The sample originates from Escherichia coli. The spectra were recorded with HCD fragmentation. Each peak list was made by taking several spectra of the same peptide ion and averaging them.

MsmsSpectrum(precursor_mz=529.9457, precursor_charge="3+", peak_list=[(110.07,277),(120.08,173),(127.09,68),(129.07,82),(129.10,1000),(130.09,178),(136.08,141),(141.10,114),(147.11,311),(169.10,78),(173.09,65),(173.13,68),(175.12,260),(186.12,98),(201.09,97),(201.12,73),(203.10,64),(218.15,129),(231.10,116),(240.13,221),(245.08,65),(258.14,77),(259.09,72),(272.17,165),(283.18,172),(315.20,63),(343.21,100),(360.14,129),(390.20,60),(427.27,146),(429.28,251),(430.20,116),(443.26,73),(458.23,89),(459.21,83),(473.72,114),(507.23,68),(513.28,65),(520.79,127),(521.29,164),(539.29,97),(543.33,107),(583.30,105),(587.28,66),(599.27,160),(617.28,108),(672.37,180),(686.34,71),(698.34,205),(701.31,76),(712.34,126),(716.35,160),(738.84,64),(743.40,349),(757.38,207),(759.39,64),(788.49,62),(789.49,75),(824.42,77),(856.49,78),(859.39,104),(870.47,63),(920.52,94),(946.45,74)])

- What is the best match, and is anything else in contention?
  EKTEEVI(+15.99)AENPGKK (prob. 0.99)

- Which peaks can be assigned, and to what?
  y1 +K: 147.11
y4 +PGK: 429.28
y5 +N: 543.33
y6 +E: 672.37
y7 +A: 743.40
b2 +EK: 258.14
b5 +TEE: 617.28
b6 +V: 716.35
y1-H2O: 129.10
y1-NH3: 130.09
y3-NH3: 315.20
b2-H2O: 240.13
b5-H2O: 599.27
b6-H2O: 698.34
int PGK: 283.18
int TEE: 360.14
int TEEV: 459.21

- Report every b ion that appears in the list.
  b2, b5 and b6.